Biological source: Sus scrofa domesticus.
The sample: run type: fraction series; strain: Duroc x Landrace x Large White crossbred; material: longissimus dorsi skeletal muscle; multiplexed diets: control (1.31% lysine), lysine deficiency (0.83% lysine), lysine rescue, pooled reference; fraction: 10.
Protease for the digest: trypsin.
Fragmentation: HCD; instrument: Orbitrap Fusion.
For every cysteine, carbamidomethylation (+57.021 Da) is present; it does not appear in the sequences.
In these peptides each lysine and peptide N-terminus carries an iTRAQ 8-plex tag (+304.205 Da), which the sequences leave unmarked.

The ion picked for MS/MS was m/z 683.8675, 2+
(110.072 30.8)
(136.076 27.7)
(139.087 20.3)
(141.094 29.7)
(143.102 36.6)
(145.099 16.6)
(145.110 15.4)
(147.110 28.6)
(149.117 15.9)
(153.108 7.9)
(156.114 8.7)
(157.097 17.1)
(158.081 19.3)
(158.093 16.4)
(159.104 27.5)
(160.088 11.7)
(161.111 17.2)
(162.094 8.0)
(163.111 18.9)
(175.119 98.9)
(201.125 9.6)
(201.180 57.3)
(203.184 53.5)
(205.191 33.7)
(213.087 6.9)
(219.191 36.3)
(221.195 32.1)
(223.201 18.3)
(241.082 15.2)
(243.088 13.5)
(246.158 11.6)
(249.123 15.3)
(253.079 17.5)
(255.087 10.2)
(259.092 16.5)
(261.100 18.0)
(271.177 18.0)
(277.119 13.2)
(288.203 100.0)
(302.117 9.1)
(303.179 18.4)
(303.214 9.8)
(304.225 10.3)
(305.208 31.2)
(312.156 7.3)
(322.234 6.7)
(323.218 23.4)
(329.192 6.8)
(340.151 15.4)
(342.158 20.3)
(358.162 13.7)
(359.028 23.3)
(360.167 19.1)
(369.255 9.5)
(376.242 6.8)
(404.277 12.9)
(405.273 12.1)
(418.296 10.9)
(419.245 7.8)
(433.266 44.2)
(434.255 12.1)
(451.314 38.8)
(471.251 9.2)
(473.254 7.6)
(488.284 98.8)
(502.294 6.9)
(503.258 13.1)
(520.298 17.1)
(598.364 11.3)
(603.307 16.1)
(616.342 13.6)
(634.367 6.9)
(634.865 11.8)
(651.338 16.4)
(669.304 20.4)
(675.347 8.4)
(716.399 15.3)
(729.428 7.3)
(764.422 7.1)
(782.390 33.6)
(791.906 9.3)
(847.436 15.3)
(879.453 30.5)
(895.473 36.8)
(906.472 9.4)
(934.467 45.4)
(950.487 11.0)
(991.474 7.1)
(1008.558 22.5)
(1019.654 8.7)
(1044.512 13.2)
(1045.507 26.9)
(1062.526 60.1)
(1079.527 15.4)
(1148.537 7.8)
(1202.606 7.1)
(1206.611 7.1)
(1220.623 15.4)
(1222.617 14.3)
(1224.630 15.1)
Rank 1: QSMLDAEIR
Match confidence: almost certain, 99%
Mods: only the fixed ones
Elemental formula: C50[13C]7H99N16[15N]O19S
Theoretical neutral mass: 1365.7229 Da
Error: -1.8 ppm
Bond coverage: 8 of 8
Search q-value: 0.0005
Observed mass: 1365.720 Da
Residues whose order the peaks leave open: none
What each peak is:
| m/z | ion |
|---|---|
| 158.093 | y_1-NH3 |
| 175.119 | y_1 |
| 271.177 | y_2-NH3 |
| 288.203 | y_2 |
| 405.273 | a_1 |
| 433.266 | b_1 |
| 471.251 | y_4-NH3 |
| 488.284 | y_4 |
| 502.294 | b_2-H2O |
| 520.298 | b_2 |
| 603.307 | y_5 |
| 651.338 | b_3 |
| 675.347 | precursor-NH3^2+ |
| 716.399 | y_6 |
| 764.422 | b_4 |
| 847.436 | y_7 |
| 879.453 | b_5 |
| 934.467 | y_8 |
| 950.487 | b_6 |
| 1062.526 | b_7-NH3 |
| 1079.527 | b_7 |